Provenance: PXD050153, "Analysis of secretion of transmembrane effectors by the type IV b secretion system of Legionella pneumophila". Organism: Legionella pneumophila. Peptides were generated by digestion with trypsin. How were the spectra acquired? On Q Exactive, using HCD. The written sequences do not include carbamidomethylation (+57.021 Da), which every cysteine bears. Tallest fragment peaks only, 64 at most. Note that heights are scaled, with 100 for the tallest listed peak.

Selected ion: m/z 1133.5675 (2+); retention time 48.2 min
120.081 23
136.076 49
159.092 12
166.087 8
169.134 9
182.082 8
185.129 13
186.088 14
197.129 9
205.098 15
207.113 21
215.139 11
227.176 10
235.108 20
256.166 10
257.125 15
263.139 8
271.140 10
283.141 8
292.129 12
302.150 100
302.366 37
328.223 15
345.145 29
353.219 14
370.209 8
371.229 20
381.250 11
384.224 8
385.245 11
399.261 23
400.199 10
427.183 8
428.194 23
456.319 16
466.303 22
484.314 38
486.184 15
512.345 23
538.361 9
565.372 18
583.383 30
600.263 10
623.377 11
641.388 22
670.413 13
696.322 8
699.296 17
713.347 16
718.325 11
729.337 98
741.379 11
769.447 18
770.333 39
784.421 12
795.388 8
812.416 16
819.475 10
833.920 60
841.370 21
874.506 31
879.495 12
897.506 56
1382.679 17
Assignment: LLTALEQQPDSADVNAALAYY
Match probability: 99%
Modified residues: none
Calculated mass: 2265.1165 Da
Intensity explained: 27%
Backbone bonds with an ion: 10 of 20
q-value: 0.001
Precursor neutral mass: 2265.120 Da
Cleavage: one end was not made by the enzyme
Annotated peaks:
Y immonium 136.076
y(1) 182.082
b(2) 227.176
internal AAL 256.166
internal NAA 257.125
b(3) 328.223
y(2) 345.145
internal NAAL 370.209
b(4)-H2O 381.250
b(4) 399.261
internal PDSAD 486.184
b(5) 512.345
b(6)-H2O 623.377
b(6) 641.388
b(7) 769.447
b(8)-H2O 879.495
b(8) 897.506
b(13) 1382.679